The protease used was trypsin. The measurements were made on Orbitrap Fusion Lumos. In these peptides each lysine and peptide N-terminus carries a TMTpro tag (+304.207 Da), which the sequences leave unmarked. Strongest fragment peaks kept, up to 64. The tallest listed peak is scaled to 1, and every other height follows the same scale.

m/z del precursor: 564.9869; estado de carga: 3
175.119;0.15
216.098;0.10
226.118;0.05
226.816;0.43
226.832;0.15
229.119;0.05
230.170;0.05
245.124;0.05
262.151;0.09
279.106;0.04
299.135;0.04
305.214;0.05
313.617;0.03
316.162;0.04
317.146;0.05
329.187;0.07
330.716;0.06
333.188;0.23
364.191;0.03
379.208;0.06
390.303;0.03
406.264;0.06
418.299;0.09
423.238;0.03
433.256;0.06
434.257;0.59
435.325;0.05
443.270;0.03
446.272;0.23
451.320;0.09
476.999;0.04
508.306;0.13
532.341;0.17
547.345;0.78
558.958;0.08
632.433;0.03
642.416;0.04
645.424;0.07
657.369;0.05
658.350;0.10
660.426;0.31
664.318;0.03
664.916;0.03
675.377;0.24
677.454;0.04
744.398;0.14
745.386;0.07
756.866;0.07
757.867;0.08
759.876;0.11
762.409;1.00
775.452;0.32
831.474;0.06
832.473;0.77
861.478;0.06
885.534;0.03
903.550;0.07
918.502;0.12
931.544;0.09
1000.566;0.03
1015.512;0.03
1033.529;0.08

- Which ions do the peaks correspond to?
  175.119 → y1
262.151 → y2
333.188 → y3
446.272 → y4
675.377 → y6
762.409 → y7
861.478 → y8
918.502 → y9
1033.529 → y10
434.257 → b1
547.345 → b2
660.426 → b3
775.452 → b4
832.473 → b5
931.544 → b6
245.124 → y2-NH3
316.162 → y3-NH3
657.369 → y6-H2O
658.350 → y6-NH3
329.187 → y6-H2O²⁺
744.398 → y7-H2O
745.386 → y7-NH3
1015.512 → y10-H2O
642.416 → b3-H2O
1000.566 → b7-H2O
406.264 → a1
632.433 → a3
903.550 → a6
216.098 → SQ internal
229.119 → LD internal
299.135 → SQT-H2O internal
317.146 → SQT internal
305.214 → intact tag

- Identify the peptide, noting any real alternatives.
  #1 ELLDGVSQTLASR (0.99)

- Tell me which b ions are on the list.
  b1, b2, b3, b4, b5 and b6.

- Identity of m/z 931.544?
  The identity of the m/z 931.544 peak is b6: the first 6 residues (ELLDGV), charge 1+.

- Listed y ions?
  y1, y2, y3, y4, y6, y7, y8, y9 and y10.